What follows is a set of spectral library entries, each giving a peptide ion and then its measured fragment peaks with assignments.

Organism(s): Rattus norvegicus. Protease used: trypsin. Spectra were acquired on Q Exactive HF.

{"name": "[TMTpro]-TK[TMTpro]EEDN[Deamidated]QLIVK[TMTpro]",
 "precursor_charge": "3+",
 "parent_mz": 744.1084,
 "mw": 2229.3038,
 "data": [[110.0711, 6], [230.1699, 14], [232.1765, 5], [233.1800, 9], [290.1816, 4], [305.2141, 10, "intact tag"], [323.2246, 7], [388.2874, 4], [390.2518, 3], [406.2617, 4, "b1"], [451.3194, 35, "y1"], [550.3879, 36, "y2"], [663.4720, 21, "y3"], [776.5558, 9, "y4"], [887.5880, 6, "y5-NH3"], [904.6140, 13, "y5"], [936.5123, 4], [940.5260, 4], [967.6058, 7, "b3"], [1001.0775, 4], [1019.6421, 26, "y6"], [1051.5352, 14], [1054.5496, 17], [1068.6538, 4, "a4"], [1096.6487, 15, "b4"], [1114.6584, 10], [1134.6685, 8, "y7"], [1166.5653, 9], [1169.5760, 11], [1211.6755, 48, "b5"], [1294.6249, 4], [1297.6342, 3], [1309.7250, 3], [1326.7028, 43, "b6"], [1406.7069, 5], [1410.7188, 5], [1426.7659, 10, "a7"], [1454.7607, 41, "b7"], [1519.7924, 4], [1523.8036, 6], [1539.8500, 16, "a8"], [1549.8303, 3, "b8-H2O"], [1567.8445, 48, "b8"], [1618.8584, 4], [1622.8715, 5], [1652.9331, 4, "a9"], [1662.9160, 3, "b9-H2O"], [1680.9285, 29, "b9"], [1779.9972, 11, "b10"], [1825.0559, 4, "y10"], [1844.0211, 4], [1891.0161, 4], [1909.0333, 12], [1915.0544, 6], [1918.0646, 3], [1919.0635, 4], [1926.1046, 5], [1998.1382, 6], [2051.1562, 10], [2054.1626, 13], [2069.1704, 70], [2073.1836, 86], [2212.2961, 8], [2229.3064, 100]]}
Match confidence: 0.99

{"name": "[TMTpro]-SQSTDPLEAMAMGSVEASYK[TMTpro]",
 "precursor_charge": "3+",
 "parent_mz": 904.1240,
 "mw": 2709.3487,
 "data": [[110.0711, 4], [120.0807, 7], [136.0755, 3, "imm. Y"], [175.0899, 2, "internal AM-CO"], [175.1188, 4], [183.1490, 6, "internal PL-CO"], [201.0867, 2, "internal EA"], [203.0847, 4, "internal AM"], [211.1439, 6, "internal PL"], [226.1184, 2], [230.1701, 4], [233.1801, 3], [258.0904, 2], [305.2143, 5, "intact tag"], [323.2249, 4], [340.1866, 23, "internal PLE"], [406.2621, 6], [411.2239, 9, "internal PLEA"], [451.3198, 30, "y1"], [455.2124, 3, "internal DPLE"], [520.3051, 4, "b2"], [607.3370, 3, "b3"], [614.3831, 23, "y2"], [701.4154, 31, "y3"], [708.3857, 9, "b4"], [772.4524, 26, "y4"], [787.3901, 3], [805.3996, 8, "b5-H2O"], [822.4092, 5], [823.4111, 98, "b5"], [874.4034, 6], [883.4854, 6, "y5-H2O"], [891.4567, 14], [901.4948, 31, "y5"], [920.4640, 34, "b6"], [983.5604, 2], [1000.5648, 8, "y6"], [1002.4931, 3], [1005.5531, 4, "a7"], [1019.5170, 4], [1033.5483, 38, "b7"], [1048.4667, 2], [1087.5986, 6, "y7"], [1104.5602, 5], [1126.6099, 3, "y8-H2O"], [1132.5990, 6], [1144.5776, 4, "b8-H2O"], [1144.6176, 16, "y8"], [1162.5905, 71, "b8"], [1215.6158, 9, "b9-H2O"], [1233.6277, 100, "b9"], [1275.6567, 6, "y9"], [1334.6176, 3], [1346.6931, 4, "y10"], [1364.6687, 20, "b10"], [1389.7377, 3], [1435.7056, 19, "b11"], [2164.1279, 4], [2236.1667, 6], [2306.2034, 5], [2436.2463, 6], [2564.2871, 10], [2635.3232, 10], [2782.3911, 3]]}
Match confidence: 0.99

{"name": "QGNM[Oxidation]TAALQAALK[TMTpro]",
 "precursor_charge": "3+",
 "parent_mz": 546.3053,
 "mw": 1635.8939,
 "data": [[110.0711, 28], [115.0865, 6], [120.0807, 7], [136.0756, 5], [157.1334, 10, "internal AL-CO"], [158.0923, 9, "a2"], [172.1080, 4, "internal QA-CO"], [175.1188, 38], [185.1283, 6, "internal AL"], [187.0712, 9], [200.1029, 4, "internal QA"], [229.1294, 13], [230.1701, 10], [233.1802, 7], [242.1498, 12, "internal LQ"], [246.1559, 9], [300.1552, 10], [301.1590, 13], [305.2143, 17, "intact tag"], [313.1865, 4, "internal ALQ"], [323.2249, 17], [343.2166, 9], [359.2399, 11], [360.2434, 21], [372.1960, 4], [388.2883, 7], [402.1892, 9], [404.2800, 5], [430.1382, 4, "b4-NH3"], [433.2733, 22], [440.2822, 5], [450.3176, 5], [451.3196, 100, "y1"], [461.3034, 7], [511.2702, 6], [513.1763, 6], [518.3665, 5], [528.2982, 5], [529.2803, 16], [564.4036, 60, "y2"], [584.2129, 12], [597.3207, 4], [601.2393, 12, "b6-H2O"], [602.2225, 8, "b6-NH3"], [619.2498, 18, "b6"], [635.4407, 35, "y3"], [655.2496, 5], [663.3989, 8], [672.2769, 20, "b7-H2O"], [673.2598, 20, "b7-NH3"], [690.2873, 72, "b7"], [706.4780, 25, "y4"], [778.3826, 6], [785.3600, 7, "b8-H2O"], [786.3447, 6, "b8-NH3"], [803.3705, 14, "b8"], [1230.5250, 4], [1315.6803, 6], [1317.6769, 9], [1323.6989, 8], [1325.7083, 5], [1476.8149, 19], [1478.6906, 6], [1480.8220, 31]]}
Match confidence: 0.99